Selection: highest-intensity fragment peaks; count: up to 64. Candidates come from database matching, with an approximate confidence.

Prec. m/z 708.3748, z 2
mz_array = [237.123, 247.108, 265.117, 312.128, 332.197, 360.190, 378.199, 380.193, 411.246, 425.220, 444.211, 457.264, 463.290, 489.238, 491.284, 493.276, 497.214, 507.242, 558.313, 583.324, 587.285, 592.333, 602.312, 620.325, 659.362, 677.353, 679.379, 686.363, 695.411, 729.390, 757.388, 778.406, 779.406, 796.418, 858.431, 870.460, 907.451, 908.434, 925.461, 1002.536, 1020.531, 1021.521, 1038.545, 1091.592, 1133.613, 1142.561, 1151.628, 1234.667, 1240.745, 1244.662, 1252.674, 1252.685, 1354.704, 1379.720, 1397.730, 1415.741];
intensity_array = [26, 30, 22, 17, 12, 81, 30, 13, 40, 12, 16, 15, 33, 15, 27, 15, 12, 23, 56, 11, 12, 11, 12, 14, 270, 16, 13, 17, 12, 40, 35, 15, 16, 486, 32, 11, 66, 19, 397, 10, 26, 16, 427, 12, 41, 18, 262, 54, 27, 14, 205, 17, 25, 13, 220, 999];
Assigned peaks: 237.123 [a(2)], 247.108 [b(2)-H2O], 265.117 [b(2)], 360.190 [b(3)-H2O], 378.199 [b(3)], 380.193 [LEH internal], 411.246 [y(3)], 457.264 [TILE internal], 463.290 [a(4)], 491.284 [b(4)], 493.276 [ILEH internal], 558.313 [y(4)], 592.333 [a(5)], 602.312 [b(5)-H2O], 620.325 [b(5)], 659.362 [y(5)], 729.390 [a(6)], 757.388 [b(6)], 778.406 [y(6)-H2O], 779.406 [y(6)-H2O iso1], 796.418 [y(6)], 858.431 [b(7)], 907.451 [y(7)-H2O], 908.434 [y(7)-NH3], 925.461 [y(7)], 1020.531 [y(8)-H2O], 1021.521 [y(8)-NH3], 1038.545 [y(8)], 1133.613 [y(9)-H2O], 1142.561 [b(9)], 1151.628 [y(9)], 1234.667 [y(10)-H2O], 1252.674 [y(10)], 1415.741 [precursor]
Leading candidate: YTILEHTFHVR (0.99)
Molecular formula: C66H98N18O17
Monoisotopic mass: 1414.7357 Da
Share of listed intensity explained: 88%
Backbone bonds with an ion: 9 of 10
Source protein: Glycine--tRNA ligase (Gars1, Q9CZD3)
Organism: Mus musculus
Measured neutral mass: 1414.735 Da
Termini: one end was not made by the enzyme
Order not fixed by the main ion series: V10-R11

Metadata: The origin of the sample is Mus musculus. Recorded for this sample: treatment: proximity-dependent biotinylation of Lima1 interactors; extract: anti-biotin antibody enrichment of biotinylated peptides. The peptides result from digestion with trypsin. Instrument of acquisition: timsTOF Pro. Fragments with a clear isotope pattern were recalculated as singly charged ions.